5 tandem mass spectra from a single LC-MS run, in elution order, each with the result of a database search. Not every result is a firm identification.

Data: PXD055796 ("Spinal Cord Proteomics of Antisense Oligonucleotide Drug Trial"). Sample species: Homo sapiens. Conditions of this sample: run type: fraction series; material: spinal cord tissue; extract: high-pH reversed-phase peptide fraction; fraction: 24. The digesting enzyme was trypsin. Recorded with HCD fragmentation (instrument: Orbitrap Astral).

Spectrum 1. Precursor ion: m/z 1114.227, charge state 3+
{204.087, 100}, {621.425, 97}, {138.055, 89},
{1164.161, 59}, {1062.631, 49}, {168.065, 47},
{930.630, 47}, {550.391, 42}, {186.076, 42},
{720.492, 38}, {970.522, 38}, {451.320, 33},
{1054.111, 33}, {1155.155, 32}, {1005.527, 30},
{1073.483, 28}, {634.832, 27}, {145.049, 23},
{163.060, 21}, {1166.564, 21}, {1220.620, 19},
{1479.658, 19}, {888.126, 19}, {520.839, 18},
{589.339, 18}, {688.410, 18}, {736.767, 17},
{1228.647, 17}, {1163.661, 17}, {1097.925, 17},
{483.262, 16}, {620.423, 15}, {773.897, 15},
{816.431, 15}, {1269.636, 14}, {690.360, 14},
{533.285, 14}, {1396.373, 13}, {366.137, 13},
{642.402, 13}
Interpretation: (tmtpro)-FHVN(HexNAc2Hex5)YTQPLVAVK(tmtpro) (90%)
Intensity explained: 58%
Annotated peaks: 451.320 (y1), 550.391 (y2), 621.425 (y3), 720.492 (y4), 930.630 (y6), 589.339 (b2), 688.410 (b3), 483.262 (b5 2+), 138.055 (HexNAc fragment oxonium), 168.065 (HexNAc-2H2O oxonium), 186.076 (HexNAc-H2O oxonium), 204.087 (HexNAc oxonium), 366.137 (HexHexNAc oxonium), 1062.631 (Y0 2+), 1164.161 (Y1 2+)

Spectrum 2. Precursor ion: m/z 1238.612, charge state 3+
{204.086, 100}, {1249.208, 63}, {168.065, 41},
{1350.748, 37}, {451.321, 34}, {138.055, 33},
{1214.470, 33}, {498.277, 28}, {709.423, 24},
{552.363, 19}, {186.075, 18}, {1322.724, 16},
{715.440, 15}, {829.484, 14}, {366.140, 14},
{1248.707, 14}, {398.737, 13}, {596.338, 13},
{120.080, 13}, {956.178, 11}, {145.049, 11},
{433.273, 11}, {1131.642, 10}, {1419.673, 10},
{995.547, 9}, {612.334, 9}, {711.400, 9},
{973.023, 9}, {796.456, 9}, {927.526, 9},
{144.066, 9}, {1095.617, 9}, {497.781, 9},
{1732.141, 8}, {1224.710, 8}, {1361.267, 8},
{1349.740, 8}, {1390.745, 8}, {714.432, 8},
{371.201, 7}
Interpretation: not identified

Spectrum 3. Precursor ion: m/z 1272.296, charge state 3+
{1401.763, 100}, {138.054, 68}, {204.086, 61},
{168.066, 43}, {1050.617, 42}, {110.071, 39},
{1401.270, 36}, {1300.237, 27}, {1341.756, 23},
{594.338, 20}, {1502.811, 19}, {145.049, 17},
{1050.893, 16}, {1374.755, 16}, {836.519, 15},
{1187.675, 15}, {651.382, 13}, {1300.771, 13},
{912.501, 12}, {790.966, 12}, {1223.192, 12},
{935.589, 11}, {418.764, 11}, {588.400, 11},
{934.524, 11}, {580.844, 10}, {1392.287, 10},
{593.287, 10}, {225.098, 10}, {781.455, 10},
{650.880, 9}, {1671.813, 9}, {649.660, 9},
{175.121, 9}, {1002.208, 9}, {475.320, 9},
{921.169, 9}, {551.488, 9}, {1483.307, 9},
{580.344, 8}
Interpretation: (tmtpro)-GLLTFVDHLPVTQVVIGDTN(HexNAc2Hex5)R (90%)
Intensity explained: 69%
Annotated peaks: 175.121 (y1), 475.320 (b2), 588.400 (b3), 836.519 (b5), 935.589 (b6), 1050.617 (b7), 1187.675 (b8), 594.338 (b8 2+), 1300.771 (b9), 650.880 (b9 2+), 138.054 (HexNAc fragment oxonium), 168.066 (HexNAc-2H2O oxonium), 204.086 (HexNAc oxonium), 934.524 (Y1 3+), 1002.208 (Y2 3+), 1401.270 (Y1 2+), 1502.811 (Y2 2+), 110.071 (imm. H), 651.382 (b9 2+ isotope), 1401.763 (Y1 2+ isotope)

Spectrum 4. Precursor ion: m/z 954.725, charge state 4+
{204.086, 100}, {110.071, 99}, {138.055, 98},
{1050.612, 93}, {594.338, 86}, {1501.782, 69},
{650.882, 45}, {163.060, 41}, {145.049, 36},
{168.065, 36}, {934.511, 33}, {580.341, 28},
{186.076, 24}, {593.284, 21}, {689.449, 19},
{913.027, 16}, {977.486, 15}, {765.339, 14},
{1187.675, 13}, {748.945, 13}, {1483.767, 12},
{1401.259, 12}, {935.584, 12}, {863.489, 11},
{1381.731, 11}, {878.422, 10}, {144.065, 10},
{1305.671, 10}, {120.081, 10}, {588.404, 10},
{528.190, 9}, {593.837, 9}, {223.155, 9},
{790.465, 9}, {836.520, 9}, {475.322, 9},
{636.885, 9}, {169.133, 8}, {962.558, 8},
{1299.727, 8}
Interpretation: (tmtpro)-GLLTFVDHLPVTQVVIGDTN(HexNAc2Hex5)R picked at isotope +1 (90%)
Intensity explained: 72%
Annotated peaks: 475.322 (b2), 588.404 (b3), 689.449 (b4), 836.520 (b5), 935.584 (b6), 1050.612 (b7), 1187.675 (b8), 594.338 (b8 2+), 650.882 (b9 2+), 748.945 (b11 2+), 863.489 (b13 2+), 913.027 (b14 2+), 962.558 (b15 2+), 790.465 (b12-H2O 2+), 138.055 (HexNAc fragment oxonium), 144.065 (HexNAc fragment oxonium), 168.065 (HexNAc-2H2O oxonium), 186.076 (HexNAc-H2O oxonium), 204.086 (HexNAc oxonium), 528.190 (Hex2HexNAc oxonium), 934.511 (Y1 3+), 1299.727 (Y0 2+), 1401.259 (Y1 2+), 110.071 (imm. H), 120.081 (imm. F)

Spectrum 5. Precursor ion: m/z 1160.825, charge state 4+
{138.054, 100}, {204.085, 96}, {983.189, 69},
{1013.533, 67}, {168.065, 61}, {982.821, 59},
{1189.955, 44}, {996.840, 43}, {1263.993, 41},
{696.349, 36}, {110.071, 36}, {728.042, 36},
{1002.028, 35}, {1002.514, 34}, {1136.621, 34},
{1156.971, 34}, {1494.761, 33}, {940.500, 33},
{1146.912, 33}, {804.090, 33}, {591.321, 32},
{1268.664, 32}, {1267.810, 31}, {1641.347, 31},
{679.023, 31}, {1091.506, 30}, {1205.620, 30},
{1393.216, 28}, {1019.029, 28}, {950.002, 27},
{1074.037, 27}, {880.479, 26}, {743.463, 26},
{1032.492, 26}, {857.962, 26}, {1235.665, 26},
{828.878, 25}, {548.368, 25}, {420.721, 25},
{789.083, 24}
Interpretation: (tmtpro)-DLPIMFDVLIHDPSHFLNYSTINYK(tmtpro), glycosylated (about 1038 Da of glycan, composition uncertain), taking the precursor as the M+1 isotope peak (90%)
Annotated peaks: 1002.028 (y14 2+), 743.463 (b4), 1235.665 (b8), 679.023 (b15 3+), 728.042 (b16 3+), 940.500 (b14-H2O 2+), 138.054 (HexNAc fragment oxonium), 168.065 (HexNAc-2H2O oxonium), 204.085 (HexNAc oxonium), 1002.514 (Y2 4+), 1268.664 (Y1 3+), 696.349 (PSHFLN internal), 110.071 (imm. H)